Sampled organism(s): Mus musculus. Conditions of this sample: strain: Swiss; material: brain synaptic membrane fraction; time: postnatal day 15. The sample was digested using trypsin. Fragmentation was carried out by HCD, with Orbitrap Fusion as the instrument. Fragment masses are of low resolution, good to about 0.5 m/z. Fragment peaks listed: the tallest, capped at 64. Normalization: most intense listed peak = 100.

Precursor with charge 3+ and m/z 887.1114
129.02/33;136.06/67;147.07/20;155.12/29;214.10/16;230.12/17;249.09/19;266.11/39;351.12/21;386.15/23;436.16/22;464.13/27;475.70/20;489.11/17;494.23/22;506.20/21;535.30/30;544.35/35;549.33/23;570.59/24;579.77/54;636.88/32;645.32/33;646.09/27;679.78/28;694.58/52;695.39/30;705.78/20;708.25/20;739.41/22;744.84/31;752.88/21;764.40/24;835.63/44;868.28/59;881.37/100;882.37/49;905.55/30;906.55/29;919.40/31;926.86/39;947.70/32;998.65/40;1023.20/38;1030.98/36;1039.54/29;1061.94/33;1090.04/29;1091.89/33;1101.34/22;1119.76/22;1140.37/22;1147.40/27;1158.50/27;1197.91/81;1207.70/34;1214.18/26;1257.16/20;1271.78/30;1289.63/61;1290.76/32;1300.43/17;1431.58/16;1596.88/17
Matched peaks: {"881.37": "precursor-H2O+++", "1197.91": "y(23)++", "136.06": "immonium Y", "1289.63": "y(12)", "868.28": "y(16)++", "579.77": "b(11)++ or y(16)+++", "694.58": "y(6) or y(13)++", "266.11": "b(2)", "926.86": "b(18)++", "544.35": "b(10)++", "1061.94": "y(20)++", "645.32": "y(12)++", "129.02": "y(1)-H2O", "1290.76": "y(12) isotope", "947.70": "y(18)++", "919.40": "y(17)++", "1271.78": "b(12)", "1147.40": "y(22)++", "464.13": "y(4)", "1158.50": "b(11)", "351.12": "y(3)", "147.07": "y(1)", "1257.16": "b(24)++", "705.78": "b(14)-H2O++ or b(14)-NH3++", "249.09": "b(2)-NH3", "230.12": "y(2)-H2O"}
Interpretation: HQTLGQTGTYALVGSNHSLTEICTK (confidence 99%)
Error: +2.0 ppm
Matched intensity: 50%
Cleavages seen: 14 of 24
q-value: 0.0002
Order taken from the database: H1-Q2, L4-G5, Q6-T7, G14-S18, L19-E21, C23-T24